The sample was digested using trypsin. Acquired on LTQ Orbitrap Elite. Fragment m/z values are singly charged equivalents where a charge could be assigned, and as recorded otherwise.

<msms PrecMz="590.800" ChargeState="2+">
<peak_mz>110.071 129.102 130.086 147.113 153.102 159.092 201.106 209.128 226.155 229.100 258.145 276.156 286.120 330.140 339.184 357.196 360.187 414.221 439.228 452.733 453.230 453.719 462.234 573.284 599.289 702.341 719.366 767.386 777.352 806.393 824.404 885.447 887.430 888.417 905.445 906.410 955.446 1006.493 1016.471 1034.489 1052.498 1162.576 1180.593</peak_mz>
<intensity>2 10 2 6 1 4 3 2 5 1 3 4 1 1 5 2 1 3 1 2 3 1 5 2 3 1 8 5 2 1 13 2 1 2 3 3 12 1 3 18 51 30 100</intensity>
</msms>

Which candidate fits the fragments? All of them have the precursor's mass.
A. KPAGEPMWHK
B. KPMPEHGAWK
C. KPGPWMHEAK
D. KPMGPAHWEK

The answer is D, KPMGPAHWEK. Number of matched b and y ions: 5 for A, 7 for B, 5 for C and 16 for D.

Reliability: 0.99
Annotation:
mz,ion
1180.593,parent
1052.498,y9
1034.489,b9
824.404,y7
955.446,y8
129.102,y1-H2O
719.366,b7
147.113,y1
226.155,b2
462.234,y3
339.184,b3-H2O
767.386,y6
276.156,y2
159.092,imm. W
258.145,y2-H2O
201.106,int. PM-CO
905.445,b8
1016.471,b9-H2O
599.289,y4
414.221,b4
453.230,b8++
130.086,y1-NH3
357.196,b3
110.071,imm. H
888.417,b8-NH3
209.128,b2-NH3
1006.493,a9
887.430,b8-H2O
702.341,b7-NH3
360.187,b7++
806.393,y7-H2O
229.100,int. PM
286.120,int. PMG